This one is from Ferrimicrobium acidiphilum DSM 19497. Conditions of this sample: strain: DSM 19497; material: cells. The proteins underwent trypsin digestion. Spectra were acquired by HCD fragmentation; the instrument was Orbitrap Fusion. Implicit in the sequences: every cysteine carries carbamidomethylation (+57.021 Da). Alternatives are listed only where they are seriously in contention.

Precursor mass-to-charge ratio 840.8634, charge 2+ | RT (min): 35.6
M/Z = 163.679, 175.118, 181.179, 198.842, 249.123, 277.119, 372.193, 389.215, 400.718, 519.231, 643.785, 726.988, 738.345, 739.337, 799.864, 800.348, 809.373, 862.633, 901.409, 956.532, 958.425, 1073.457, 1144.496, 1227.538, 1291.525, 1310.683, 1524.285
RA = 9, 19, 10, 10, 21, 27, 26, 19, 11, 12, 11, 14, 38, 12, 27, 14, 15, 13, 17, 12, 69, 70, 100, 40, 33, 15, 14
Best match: EFIM[Oxidation]ADGYSFDVDR - 99%
Elemental formula: C74H105N17O26S
Calculated monoisotopic mass: 1679.7137 Da
Explained intensity: 73%
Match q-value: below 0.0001
Organism: Ferrimicrobium acidiphilum
Order taken from the database: E1-F2, S9-D11, V12-D13
Marked peaks:
y1	175.12
a2	249.12
b2	277.12
b3-18	372.19
y3	389.22
b4-18	519.23
y6	738.35
y7	901.41
y8	958.43
y9	1073.46
y10	1144.50
y11-64	1227.54
y11	1291.53